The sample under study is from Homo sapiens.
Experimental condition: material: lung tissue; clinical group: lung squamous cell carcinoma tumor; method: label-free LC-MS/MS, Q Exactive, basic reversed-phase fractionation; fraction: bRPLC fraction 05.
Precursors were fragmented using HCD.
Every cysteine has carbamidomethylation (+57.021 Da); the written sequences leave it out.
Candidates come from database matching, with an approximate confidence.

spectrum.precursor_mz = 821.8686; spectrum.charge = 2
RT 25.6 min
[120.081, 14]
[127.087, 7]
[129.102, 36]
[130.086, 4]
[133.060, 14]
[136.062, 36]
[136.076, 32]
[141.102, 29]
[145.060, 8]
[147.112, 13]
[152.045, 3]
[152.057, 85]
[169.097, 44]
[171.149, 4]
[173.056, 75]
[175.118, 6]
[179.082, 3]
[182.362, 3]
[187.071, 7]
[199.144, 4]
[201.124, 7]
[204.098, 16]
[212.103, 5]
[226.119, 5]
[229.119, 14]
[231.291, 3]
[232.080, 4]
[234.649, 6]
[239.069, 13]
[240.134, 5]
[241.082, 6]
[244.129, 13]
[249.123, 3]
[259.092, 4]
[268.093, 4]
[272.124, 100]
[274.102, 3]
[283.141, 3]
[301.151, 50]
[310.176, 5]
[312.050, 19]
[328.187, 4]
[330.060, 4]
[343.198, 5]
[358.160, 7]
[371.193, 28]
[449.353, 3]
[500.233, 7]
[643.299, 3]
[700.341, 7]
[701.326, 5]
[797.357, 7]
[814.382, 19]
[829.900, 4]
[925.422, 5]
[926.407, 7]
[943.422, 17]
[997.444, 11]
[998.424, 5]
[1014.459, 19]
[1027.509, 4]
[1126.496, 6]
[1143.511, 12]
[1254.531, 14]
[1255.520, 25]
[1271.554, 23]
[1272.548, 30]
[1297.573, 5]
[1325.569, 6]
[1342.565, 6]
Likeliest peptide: (carb)-EVVEEAENGRDAPAN
Confidence: confident, 99%
Also possible: nothing close
Modifications: carbamylation on the N-terminus | Precursor error: -0.2 ppm | Intensity explained: 65% | Backbone bonds with an ion: 12 of 14 | Protein match: Prothymosin alpha (PTMA, P06454) | Residues: 22-36 | Taxon: Homo sapiens | Observed mass: 1641.723 Da | Order taken from the database: G9-D11
Fragment ions:
- b2, 272.124
- b1, 173.056
- y3, 301.151
- internal AP, 169.097
- y12, 1272.548
- internal AP-CO, 141.102
- b3, 371.193
- y12-NH3, 1255.520
- b11, 1271.554
- y10, 1014.459
- y8, 814.382
- y9, 943.422
- y2, 204.098
- y1, 133.060
- internal VE, 229.119
- b11-NH3, 1254.531
- a2, 244.129
- y11, 1143.511
- y10-NH3, 997.444
- a1, 145.060
- y2-NH3, 187.071
- y8-NH3, 797.357
- y7, 700.341
- y9-NH3, 926.407
- internal VEE, 358.160
- b4, 500.233
- internal VE-CO, 201.124
- b12-NH3, 1325.569
- internal EE-H2O, 241.082
- internal APA, 240.134
- y9-H2O, 925.422
- internal VVE-H2O, 310.176
- a3, 343.198
- internal VV, 199.144
- internal VVE, 328.187
- internal VV-CO, 171.149
- internal EE, 259.092
- y3-H2O, 283.141